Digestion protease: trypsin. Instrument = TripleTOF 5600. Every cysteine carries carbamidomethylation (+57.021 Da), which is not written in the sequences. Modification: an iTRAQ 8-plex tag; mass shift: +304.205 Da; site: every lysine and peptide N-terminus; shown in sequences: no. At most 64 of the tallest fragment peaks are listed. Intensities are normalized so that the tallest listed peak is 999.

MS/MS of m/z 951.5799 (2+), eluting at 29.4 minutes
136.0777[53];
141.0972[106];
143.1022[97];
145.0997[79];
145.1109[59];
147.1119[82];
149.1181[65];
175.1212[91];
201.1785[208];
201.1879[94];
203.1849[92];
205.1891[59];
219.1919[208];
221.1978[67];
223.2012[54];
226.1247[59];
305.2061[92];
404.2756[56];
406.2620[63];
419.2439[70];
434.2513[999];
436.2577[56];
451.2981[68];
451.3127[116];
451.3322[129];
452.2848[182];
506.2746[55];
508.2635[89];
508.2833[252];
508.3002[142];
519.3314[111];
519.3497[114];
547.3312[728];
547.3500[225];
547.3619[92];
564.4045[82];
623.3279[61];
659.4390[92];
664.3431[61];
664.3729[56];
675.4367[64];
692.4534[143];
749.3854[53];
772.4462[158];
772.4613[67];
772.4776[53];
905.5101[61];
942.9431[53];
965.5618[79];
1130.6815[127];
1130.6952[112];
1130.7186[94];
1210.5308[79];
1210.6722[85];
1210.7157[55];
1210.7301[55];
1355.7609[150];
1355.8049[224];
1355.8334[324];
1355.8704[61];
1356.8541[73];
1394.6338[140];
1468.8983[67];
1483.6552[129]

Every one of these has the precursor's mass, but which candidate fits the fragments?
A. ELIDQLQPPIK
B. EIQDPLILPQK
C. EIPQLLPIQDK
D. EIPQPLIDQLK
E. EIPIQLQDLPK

EIPQPLIDQLK, candidate D.

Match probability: 99%
Labelled peaks: 406.2620 = a1; 434.2513 = b1; 451.3127 = y1; 452.2848 = y5-NH3(2+); 519.3497 = a2; 547.3312 = b2; 564.4045 = y2; 675.4367 = y3-NH3; 692.4534 = y3; 772.4462 = b4; 965.5618 = b6-NH3; 1130.7186 = y7; 1210.7157 = b8; 1355.8334 = y9; 1468.8983 = y10